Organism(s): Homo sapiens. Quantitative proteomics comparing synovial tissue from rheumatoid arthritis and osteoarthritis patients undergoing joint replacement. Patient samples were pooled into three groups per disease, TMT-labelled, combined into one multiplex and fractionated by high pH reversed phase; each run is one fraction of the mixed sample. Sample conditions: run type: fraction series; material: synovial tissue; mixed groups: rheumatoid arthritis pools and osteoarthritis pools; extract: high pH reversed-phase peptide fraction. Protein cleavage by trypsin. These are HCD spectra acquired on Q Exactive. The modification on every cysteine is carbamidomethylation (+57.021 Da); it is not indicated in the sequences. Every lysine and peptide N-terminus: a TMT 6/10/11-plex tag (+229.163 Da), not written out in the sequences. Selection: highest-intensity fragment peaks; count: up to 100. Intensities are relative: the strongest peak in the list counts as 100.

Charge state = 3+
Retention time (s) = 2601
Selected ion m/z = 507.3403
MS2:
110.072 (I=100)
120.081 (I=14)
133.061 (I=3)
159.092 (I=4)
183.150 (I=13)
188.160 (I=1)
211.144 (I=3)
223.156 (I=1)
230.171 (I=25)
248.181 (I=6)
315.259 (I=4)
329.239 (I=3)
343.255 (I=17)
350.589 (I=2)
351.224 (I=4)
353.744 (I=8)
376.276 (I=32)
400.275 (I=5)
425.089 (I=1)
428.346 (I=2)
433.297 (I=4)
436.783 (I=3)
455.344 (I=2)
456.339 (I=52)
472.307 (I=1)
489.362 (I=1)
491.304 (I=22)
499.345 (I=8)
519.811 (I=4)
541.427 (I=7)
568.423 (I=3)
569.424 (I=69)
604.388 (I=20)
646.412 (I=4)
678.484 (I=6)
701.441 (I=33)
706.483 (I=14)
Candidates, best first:
1) LLIHLPLDK [0.99]
PTMs: only the fixed ones
Theoretical neutral mass: 1518.9903 Da
Backbone bonds with an ion: 8 of 8
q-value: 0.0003
Taxon: Homo sapiens
Order not shown by the fragments: none
Peak identities:
110.072  imm. H
569.424  b(3)
456.339  b(2)
701.441  y(4)
376.276  y(1)
230.171  cleaved tag
491.304  y(2)
604.388  y(3)
343.255  b(1)
706.483  b(4)
183.150  int LP-CO
353.744  b(4)(2+)
541.427  a(3)
678.484  a(4)
351.224  y(4)(2+)
315.259  a(1)
211.144  int LP
428.346  a(2)